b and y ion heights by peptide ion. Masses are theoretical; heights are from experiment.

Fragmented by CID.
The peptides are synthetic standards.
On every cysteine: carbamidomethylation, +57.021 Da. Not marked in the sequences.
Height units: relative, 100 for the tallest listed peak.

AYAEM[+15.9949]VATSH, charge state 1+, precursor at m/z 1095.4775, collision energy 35
```
- 306.145,1% "b3"
- 344.156,16% "y3"
- 415.194,69% "y4"
- 435.187,7% "b4"
- 514.262,50% "y5"
- 582.223,26% "b5"
- 661.297,57% "y6"
- 681.291,78% "b6"
- 752.328,100% "b7"
- 790.340,50% "y7"
- 853.376,82% "b8"
- 861.377,72% "y8"
- 940.408,96% "b9"
- 1024.440,7% "y9"
```

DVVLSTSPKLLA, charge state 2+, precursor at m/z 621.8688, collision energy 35
```
- 203.139,4% "y2"
- 215.103,1% "b2"
- 314.171,11% "b3"
- 314.705,1% "y6^2"
- 316.223,1% "y3"
- 427.255,9% "b4"
- 444.318,1% "y4"
- 464.261,1% "b9^2"
- 465.287,1% "y9^2"
- 514.287,13% "b5"
- 520.803,17% "b10^2"
- 541.371,12% "y5"
- 577.345,100% "b11^2"
- 615.335,1% "b6"
- 628.403,3% "y6"
- 702.367,4% "b7"
- 729.451,17% "y7"
- 816.483,17% "y8"
- 927.515,3% "b9"
- 929.567,9% "y9"
- 1028.635,2% "y10"
- 1040.599,40% "b10"
- 1153.683,4% "b11"
```

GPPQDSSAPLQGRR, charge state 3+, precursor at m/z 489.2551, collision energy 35
```
- 155.081,5% "b2"
- 166.114,1% "y2^2"
- 175.119,1% "y1"
- 194.624,1% "y3^2"
- 252.134,1% "b3"
- 258.654,1% "y4^2"
- 315.196,1% "y5^2"
- 331.220,1% "y2"
- 363.722,2% "y6^2"
- 380.193,2% "b4"
- 388.242,1% "y3"
- 399.241,1% "y7^2"
- 442.757,2% "y8^2"
- 486.273,1% "y9^2"
- 495.220,1% "b5"
- 516.300,1% "y4"
- 543.786,6% "y10^2"
- 607.815,9% "y11^2"
- 629.384,1% "y5"
- 656.342,100% "y12^2"
- 669.284,1% "b7"
- 704.868,1% "y13^2"
- 726.437,1% "y6"
- 740.321,1% "b8"
- 797.474,1% "y7"
- 950.458,1% "b10"
- 971.538,1% "y9"
```

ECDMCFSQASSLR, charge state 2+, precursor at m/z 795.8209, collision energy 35
```
- 288.203,13% "y2"
- 290.081,4% "b2"
- 375.235,28% "y3"
- 405.107,17% "b3"
- 448.235,10% "y8^2"
- 462.267,37% "y4"
- 528.251,9% "y9^2"
- 533.304,41% "y5"
- 536.148,37% "b4"
- 651.284,17% "y11^2"
- 661.363,21% "y6"
- 696.179,17% "b5"
- 731.300,52% "y12^2"
- 748.395,100% "y7"
- 843.247,18% "b6"
- 895.463,30% "y8"
- 930.279,4% "b7"
- 1055.494,34% "y9"
- 1058.338,13% "b8"
- 1129.375,4% "b9"
- 1186.534,11% "y10"
- 1216.407,10% "b10"
- 1301.561,10% "y11"
- 1303.439,2% "b11"
- 1416.523,10% "b12"
```

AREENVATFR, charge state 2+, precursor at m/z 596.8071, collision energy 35
```
- 175.119,21% "y1"
- 228.146,21% "b2"
- 297.174,3% "y5^2"
- 322.187,16% "y2"
- 350.175,2% "b6^2"
- 354.195,2% "y6^2"
- 357.188,17% "b3"
- 385.693,4% "b7^2"
- 418.717,5% "y7^2"
- 423.235,31% "y3"
- 436.217,7% "b8^2"
- 483.238,20% "y8^2"
- 486.231,54% "b4"
- 494.272,68% "y4"
- 509.751,7% "b9^2"
- 561.289,18% "y9^2"
- 593.341,5% "y5"
- 600.274,9% "b5"
- 699.342,35% "b6"
- 707.383,85% "y6"
- 770.379,66% "b7"
- 836.426,55% "y7"
- 871.427,48% "b8"
- 965.469,100% "y8"
- 1018.495,70% "b9"
```

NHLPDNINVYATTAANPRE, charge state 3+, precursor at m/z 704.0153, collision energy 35
```
- 201.111,1% "y3^2"
- 252.109,1% "b2"
- 258.132,1% "y4^2"
- 304.162,1% "y2"
- 329.169,1% "y6^2"
- 346.162,1% "b6^2"
- 365.193,3% "b3"
- 379.693,1% "y7^2"
- 401.214,42% "y3"
- 430.217,2% "y8^2"
- 459.725,3% "b8^2"
- 462.246,1% "b4"
- 465.736,1% "y9^2"
- 509.259,13% "b9^2"
- 515.257,49% "y4"
- 547.267,2% "y10^2"
- 586.294,70% "y5"
- 590.791,10% "b10^2"
- 596.801,1% "y11^2"
- 626.309,16% "b11^2"
- 653.823,1% "y12^2"
- 657.331,27% "y6"
- 676.833,12% "b12^2"
- 691.316,1% "b6"
- 710.365,5% "y13^2"
- 727.357,6% "b13^2"
- 758.379,12% "y7"
- 762.876,45% "b14^2"
- 798.394,89% "b15^2"
- 804.400,3% "b7"
- 855.416,100% "b16^2"
- 859.427,11% "y8"
- 873.426,2% "y16^2"
- 903.942,2% "b17^2"
- 918.443,3% "b8"
- 930.464,6% "y9"
- 981.993,17% "b18^2"
- 1017.511,8% "b9"
- 1093.527,4% "y10"
- 1180.575,2% "b10"
- 1192.596,1% "y11"
- 1251.612,2% "b11"
- 1306.639,1% "y12"
- 1352.659,1% "b12"
- 1524.744,1% "b14"
```

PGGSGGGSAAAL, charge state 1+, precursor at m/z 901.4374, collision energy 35
```
- 274.176,1% "y3"
- 299.135,3% "b4"
- 356.156,2% "b5"
- 413.178,5% "b6"
- 432.245,1% "y5"
- 470.199,11% "b7"
- 489.267,1% "y6"
- 546.288,2% "y7"
- 557.231,10% "b8"
- 603.310,5% "y8"
- 628.269,24% "b9"
- 690.342,1% "y9"
- 699.306,60% "b10"
- 747.363,12% "y10"
- 770.343,100% "b11"
- 804.385,5% "y11"
```